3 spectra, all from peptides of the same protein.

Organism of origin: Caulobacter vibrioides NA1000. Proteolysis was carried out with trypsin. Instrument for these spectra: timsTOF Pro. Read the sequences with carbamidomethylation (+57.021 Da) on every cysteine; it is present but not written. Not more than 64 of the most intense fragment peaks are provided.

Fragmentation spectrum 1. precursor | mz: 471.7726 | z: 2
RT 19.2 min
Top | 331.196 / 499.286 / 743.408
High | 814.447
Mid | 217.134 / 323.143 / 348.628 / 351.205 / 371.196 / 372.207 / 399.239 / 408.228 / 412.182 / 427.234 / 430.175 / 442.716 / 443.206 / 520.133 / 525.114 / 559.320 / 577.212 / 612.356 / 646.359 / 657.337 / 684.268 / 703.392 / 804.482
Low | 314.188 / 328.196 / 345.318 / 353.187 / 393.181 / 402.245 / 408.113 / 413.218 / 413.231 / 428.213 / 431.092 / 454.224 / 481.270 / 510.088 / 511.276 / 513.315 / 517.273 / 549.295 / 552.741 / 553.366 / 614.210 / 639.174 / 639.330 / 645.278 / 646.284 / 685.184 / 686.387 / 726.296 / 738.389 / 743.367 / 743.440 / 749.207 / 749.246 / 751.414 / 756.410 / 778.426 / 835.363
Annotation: 331.196 y3 | 372.207 y7(2+) | 413.218 internal-APFP | 427.234 b4-NH3 | 481.270 y5-H2O | 499.286 y5 | 612.356 b6 | 646.359 y6 | 743.408 y7 | 778.426 b8-H2O | 814.447 y8
Candidate: KAPFPAPSK
How sure: 99%
Also possible: nothing close

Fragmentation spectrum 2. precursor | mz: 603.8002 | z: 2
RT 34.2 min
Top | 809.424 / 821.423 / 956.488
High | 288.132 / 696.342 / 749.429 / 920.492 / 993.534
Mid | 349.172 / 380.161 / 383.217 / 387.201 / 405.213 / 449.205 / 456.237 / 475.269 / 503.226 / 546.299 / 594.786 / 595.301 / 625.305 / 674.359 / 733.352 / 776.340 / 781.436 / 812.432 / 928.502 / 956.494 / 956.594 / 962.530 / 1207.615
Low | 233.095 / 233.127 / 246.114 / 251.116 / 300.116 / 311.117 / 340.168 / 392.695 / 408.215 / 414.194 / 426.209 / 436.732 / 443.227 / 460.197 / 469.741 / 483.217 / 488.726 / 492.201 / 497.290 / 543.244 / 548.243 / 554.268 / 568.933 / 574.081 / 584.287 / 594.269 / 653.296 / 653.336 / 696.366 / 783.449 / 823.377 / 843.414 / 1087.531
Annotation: 233.095 y2-H2O | 380.161 y3-H2O | 405.213 b8(2+) | 426.209 b4 | 469.741 b9-H2O(2+) | 483.217 internal-PDQAA | 554.268 b5 | 625.305 b6 | 653.336 y6 | 696.342 b7 | 781.436 a8 | 809.424 b8 | 928.502 a9 | 956.494 b9 | 1087.531 b10
Candidate: GRPDQAALFMT
How sure: 99%
Also possible: nothing close

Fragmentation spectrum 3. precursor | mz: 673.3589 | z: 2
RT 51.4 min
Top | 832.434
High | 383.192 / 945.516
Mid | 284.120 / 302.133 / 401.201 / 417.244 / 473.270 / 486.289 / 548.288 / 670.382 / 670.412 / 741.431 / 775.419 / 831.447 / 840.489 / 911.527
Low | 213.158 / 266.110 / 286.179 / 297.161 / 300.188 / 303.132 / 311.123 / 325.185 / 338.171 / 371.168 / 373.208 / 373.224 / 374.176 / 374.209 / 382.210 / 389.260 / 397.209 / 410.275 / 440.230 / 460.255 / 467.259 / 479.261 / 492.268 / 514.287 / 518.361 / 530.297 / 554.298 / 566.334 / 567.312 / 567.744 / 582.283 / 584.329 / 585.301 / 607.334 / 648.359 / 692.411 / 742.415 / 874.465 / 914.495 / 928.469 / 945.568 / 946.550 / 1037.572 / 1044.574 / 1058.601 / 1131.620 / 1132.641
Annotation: 213.158 internal-VL | 284.120 b3-H2O | 302.133 b3 | 373.208 a4 | 374.176 internal-MQ[+0.9840]L | 383.192 b4-H2O | 401.201 b4 | 417.244 y3 | 473.270 y8(2+) | 486.289 a5 | 514.287 b5 | 548.288 y4 | 607.334 y11-NH3(2+) | 775.419 y6 | 832.434 y7 | 945.516 y8 | 1044.574 y9 | 1131.620 y10
Candidate: DVSVLGQVMQ[+0.9840]LR
How sure: 98%
Also possible: nothing close

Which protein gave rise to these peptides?
Peptidase, M16 family (CCNA_02721, A0A0H3CCX1).

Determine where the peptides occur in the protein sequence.
KAPFPAPSK (777-785), GRPDQAALFMT (794-804), DVSVLGQVMQLR (819-830).

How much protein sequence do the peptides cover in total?
32 of 976 residues, which is 3%.